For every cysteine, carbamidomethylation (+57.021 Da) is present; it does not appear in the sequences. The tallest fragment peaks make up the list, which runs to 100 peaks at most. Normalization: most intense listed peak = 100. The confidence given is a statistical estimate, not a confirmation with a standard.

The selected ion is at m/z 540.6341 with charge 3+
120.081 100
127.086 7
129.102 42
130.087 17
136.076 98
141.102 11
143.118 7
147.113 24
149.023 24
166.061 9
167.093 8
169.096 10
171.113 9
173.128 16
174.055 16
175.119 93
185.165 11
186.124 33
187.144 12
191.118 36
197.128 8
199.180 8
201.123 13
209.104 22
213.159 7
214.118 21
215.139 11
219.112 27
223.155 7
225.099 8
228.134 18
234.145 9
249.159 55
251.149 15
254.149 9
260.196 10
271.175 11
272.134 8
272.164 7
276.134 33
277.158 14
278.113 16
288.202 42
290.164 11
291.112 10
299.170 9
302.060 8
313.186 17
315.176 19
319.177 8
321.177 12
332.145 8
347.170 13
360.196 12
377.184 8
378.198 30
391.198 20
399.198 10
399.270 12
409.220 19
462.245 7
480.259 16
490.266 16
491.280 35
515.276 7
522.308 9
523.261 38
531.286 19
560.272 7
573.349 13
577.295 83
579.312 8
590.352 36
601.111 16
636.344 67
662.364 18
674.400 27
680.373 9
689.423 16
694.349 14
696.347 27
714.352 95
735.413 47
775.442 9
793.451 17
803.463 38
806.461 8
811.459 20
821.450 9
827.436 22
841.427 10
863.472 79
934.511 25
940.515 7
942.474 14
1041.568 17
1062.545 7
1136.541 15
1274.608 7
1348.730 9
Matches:
1) ASIHAVTLIHSTVDR (confidence 99%)
Modifications: none
Bond coverage: 10 of 14
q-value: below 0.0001
Order taken from the database: A1-I3, T12-D14
Fragment assignments:
* 175.12 = y1
* 254.15 = b3-H2O
* 272.13 = y2-H2O
* 272.16 = b3
* 290.16 = b6²⁺
* 409.22 = b4
* 462.25 = b5-H2O
* 480.26 = b5
* 490.27 = y4
* 522.31 = b10²⁺
* 560.27 = y5-NH3
* 577.30 = y5
* 662.36 = b7-H2O
* 680.37 = b7
* 696.35 = y6-H2O
* 714.35 = y6
* 775.44 = b8-H2O
* 793.45 = b8
* 827.44 = y7
* 940.52 = y8
* 1041.57 = y9
* 1348.73 = y12

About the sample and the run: Sample source (organism): Schistosoma mansoni. Experimental condition: material: male posterior third (back end); time: adult, 45 days after mouse infection; sex: male. Cleaved with trypsin.